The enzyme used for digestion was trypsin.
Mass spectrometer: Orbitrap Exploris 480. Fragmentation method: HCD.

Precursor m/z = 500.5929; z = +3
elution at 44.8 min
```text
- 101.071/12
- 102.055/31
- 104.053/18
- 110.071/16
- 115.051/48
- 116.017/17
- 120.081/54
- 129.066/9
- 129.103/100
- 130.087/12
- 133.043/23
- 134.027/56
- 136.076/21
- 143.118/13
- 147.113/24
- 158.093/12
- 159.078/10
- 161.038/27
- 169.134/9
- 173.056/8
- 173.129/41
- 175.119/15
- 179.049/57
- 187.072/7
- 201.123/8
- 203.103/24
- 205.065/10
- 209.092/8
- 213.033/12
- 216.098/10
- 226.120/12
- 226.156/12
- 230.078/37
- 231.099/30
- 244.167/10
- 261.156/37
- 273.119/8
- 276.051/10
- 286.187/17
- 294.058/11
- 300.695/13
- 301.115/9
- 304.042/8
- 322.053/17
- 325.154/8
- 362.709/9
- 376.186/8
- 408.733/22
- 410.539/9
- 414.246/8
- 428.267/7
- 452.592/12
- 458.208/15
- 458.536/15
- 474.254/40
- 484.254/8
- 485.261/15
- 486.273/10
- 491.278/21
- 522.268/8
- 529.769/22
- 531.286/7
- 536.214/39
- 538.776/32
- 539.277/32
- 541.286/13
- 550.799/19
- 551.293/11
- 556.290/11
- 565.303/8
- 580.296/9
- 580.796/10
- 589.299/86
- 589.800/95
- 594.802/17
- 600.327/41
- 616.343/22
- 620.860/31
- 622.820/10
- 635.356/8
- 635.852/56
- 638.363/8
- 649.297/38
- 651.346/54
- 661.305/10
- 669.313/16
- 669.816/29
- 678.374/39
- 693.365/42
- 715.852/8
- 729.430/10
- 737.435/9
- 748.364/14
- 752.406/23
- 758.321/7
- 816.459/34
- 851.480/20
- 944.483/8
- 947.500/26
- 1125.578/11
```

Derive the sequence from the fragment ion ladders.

Precursor m/z = 500.5929, charge = 3+, neutral mass = 1498.757 Da.

y series, reading in from the C-terminus, initial value water plus a proton (19.018):
y1 147.113: +128.095 = K
y2 261.156: +114.043 = N
y3 376.186: +115.030 = D
y4 536.214: +160.028 = C(+57.02)
y5 649.297: +113.083 = L/I
y6 748.364: +99.067 = V
y8 944.483: +196.119 = a gap that could be P + V
Last y -> MH+ (whole peptide): 555.28 = residues left unassigned

b fragments, read from the N-terminus, starting with one proton (1.007):
b? 115.051: +114.044 = tentatively N, or G + G
b? 230.078: +115.027 = D
b? 301.115: +71.037 = A
b? 556.290: +255.175 = a gap that could be R + V
b? 752.406: +196.116 = a gap that could be P + V
b? 851.480: +99.074 = V

Partial sequence: (114.044 Da)DA(255.175 Da)(196.116 Da)VLC[+57.0215]DNK. Mass does not tell L from I, so L stands for either.

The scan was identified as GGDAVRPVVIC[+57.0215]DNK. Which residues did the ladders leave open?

GG weighs 114.043, for the gap of 114.044.
VR weighs 255.170, for the gap of 255.175.
PV weighs 196.121, for the gap of 196.116.
The whole peptide comes to 1498.756 Da, against 1498.757 measured.

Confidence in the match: secure, 99%
Assignments:
115.05  b2
129.10  y1-18
130.09  y1-17
133.04  imm(C(cam))
147.11  y1
230.08  b3
261.16  y2
273.12  a4
301.12  b4
325.15  y5^2
376.19  y3
536.21  y4
550.80  y9^2
556.29  b6
600.33  y10^2
635.85  y11^2
649.30  y5
693.37  y12^2
748.36  y6
752.41  b8
851.48  b9
944.48  y8